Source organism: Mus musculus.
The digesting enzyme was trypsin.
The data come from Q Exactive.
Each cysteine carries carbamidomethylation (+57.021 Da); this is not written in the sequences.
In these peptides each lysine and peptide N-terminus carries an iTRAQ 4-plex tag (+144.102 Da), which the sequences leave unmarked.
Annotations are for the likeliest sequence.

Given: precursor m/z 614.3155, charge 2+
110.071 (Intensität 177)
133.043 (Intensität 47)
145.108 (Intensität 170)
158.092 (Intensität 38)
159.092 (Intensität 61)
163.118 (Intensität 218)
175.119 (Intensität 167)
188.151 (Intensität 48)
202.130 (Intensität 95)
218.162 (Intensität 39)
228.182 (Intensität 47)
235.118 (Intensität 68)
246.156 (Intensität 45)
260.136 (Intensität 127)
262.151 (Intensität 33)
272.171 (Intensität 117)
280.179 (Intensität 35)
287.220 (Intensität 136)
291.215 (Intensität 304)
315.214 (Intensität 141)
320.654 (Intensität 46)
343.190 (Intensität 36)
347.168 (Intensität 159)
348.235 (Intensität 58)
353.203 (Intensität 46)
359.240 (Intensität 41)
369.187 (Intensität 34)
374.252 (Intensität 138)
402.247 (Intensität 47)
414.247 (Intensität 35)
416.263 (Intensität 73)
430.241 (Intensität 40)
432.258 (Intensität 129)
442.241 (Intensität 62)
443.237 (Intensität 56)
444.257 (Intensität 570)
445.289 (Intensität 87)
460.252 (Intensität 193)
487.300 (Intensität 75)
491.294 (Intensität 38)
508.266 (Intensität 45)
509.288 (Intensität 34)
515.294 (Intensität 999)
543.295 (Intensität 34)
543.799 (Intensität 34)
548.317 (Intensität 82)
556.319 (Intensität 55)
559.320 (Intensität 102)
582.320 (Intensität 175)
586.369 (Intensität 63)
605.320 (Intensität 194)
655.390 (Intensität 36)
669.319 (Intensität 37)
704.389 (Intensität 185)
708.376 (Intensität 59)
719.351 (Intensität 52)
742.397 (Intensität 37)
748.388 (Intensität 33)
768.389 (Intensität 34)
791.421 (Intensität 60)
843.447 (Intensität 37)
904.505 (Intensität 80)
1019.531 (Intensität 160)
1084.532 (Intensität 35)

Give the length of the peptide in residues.
Length: 8 residues.

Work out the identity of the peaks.
291.215 → y1 +K
509.288 → y3 +AM(+15.99)
669.319 → y4 +C
768.389 → y5 +V
260.136 → b1 +D
347.168 → b2 +S
460.252 → b3 +I
559.320 → b4 +V
719.351 → b5 +C
374.252 → y2-64
445.289 → y3-64
704.389 → y5-64
904.505 → y7-64
442.241 → b3-18
432.258 → a3
582.320 → prec-64^2+
605.320 → prec-18^2+
133.043 → C(cam) immonium
145.108 → cleaved tag

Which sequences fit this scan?
1. DSIVCAM(+15.99)K (fairly confident)